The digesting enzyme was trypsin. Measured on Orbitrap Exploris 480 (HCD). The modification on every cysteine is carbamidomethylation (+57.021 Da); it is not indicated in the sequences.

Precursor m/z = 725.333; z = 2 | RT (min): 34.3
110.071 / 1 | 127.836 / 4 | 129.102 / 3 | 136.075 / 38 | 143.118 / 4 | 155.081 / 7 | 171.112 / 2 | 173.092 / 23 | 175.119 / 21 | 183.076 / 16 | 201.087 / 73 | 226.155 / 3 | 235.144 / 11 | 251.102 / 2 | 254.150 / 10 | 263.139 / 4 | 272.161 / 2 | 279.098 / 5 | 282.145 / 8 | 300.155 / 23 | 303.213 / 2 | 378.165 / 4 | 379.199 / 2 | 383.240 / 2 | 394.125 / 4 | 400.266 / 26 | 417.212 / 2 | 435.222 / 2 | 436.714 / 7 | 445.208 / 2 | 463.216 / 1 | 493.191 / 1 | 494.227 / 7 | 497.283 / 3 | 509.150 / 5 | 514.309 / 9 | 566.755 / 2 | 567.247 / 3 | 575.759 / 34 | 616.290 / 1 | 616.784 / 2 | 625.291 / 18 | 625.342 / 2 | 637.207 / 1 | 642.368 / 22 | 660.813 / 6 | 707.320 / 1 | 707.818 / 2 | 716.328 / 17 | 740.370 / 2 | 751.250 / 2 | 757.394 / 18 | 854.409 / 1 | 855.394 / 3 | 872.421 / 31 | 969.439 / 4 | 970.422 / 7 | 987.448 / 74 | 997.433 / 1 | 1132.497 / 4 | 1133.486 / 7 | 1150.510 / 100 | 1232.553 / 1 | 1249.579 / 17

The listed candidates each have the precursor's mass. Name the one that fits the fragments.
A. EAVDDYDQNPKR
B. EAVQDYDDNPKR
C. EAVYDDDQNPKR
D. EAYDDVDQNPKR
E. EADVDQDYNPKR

C.

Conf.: 0.99
Annotation: 1150.510 y9 | 987.448 y8 | 201.087 b2 | 136.075 imm Y | 575.759 y9++ | 872.421 y7 | 400.266 y3 | 173.092 a2 | 300.155 b3 | 642.368 y5 | 175.119 y1 | 625.291 y10++ | 757.394 y6 | 1249.579 y10 | 716.328 precursor-H2O++ | 183.076 b2-H2O | 235.144 internal-VY-CO | 514.309 y4 | 282.145 b3-H2O | 970.422 y8-NH3 | 494.227 y8++ | 1133.486 y9-NH3 | 436.714 y7++ | 660.813 y11++ | 279.098 internal-YD | 509.150 internal-YDDD | 263.139 internal-VY | 394.125 internal-YDD | 969.439 y8-H2O | 1132.497 y9-H2O | 378.165 internal-VYD | 143.118 internal-AV-CO | 855.394 y7-NH3 | 567.247 y9-NH3++ | 226.155 internal-PK | 497.283 y4-NH3 | 566.755 y9-H2O++ | 625.342 y5-NH3 | 251.102 internal-YD-CO | 383.240 y3-NH3 | 379.199 y6++ | 171.112 internal-AV | 445.208 b4-H2O | 435.222 a4 | 616.784 y10-NH3++ | 272.161 a3 | 303.213 y2 | 740.370 y6-NH3 | 854.409 y7-H2O | 493.191 internal-VYDD | 1232.553 y10-NH3 | 463.216 b4 | 616.290 y10-H2O++